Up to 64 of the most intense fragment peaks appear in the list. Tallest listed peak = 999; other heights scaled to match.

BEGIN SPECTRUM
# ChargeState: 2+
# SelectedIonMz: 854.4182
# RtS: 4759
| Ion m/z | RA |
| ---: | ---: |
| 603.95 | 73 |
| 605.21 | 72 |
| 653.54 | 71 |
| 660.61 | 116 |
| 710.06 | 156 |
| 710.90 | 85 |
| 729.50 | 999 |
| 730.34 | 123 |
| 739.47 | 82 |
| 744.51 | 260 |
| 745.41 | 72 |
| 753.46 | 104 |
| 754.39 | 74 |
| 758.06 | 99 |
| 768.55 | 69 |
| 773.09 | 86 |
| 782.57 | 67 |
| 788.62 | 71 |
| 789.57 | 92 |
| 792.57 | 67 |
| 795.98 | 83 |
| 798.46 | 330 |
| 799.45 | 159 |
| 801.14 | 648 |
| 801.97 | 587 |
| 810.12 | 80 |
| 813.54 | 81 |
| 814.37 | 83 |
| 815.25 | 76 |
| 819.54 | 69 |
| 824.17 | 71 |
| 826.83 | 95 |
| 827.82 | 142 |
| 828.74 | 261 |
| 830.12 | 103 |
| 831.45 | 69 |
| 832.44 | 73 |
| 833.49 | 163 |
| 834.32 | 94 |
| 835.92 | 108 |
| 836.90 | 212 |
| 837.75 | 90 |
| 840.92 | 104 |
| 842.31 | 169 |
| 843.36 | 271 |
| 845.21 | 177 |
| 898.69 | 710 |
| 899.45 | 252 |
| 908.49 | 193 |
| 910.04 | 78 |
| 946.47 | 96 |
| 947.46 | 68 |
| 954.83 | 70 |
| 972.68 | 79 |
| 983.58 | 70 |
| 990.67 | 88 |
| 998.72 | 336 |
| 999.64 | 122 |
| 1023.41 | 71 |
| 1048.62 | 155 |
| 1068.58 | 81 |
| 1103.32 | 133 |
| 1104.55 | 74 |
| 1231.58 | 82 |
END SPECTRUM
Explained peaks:
605.21,y(5)
729.50,y(13)(2+)
773.09,y(14)(2+)
833.49,y(7)
834.32,y(7) M+1
946.47,y(8)
947.46,y(8) M+1
1231.58,y(11)
Proposed peptide: YSPEGEVLDILEDTK
How sure: confident
Monoisotopic mass: 1706.8251 Da
Precursor mass error: -1.9 ppm
Explained intensity: 17%
Bonds covered: 6 of 14
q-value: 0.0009

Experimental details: Proteolysis was carried out with trypsin. Note that fragmentation was by CID. Low-resolution MS/MS; allow 0.5 m/z on fragment masses.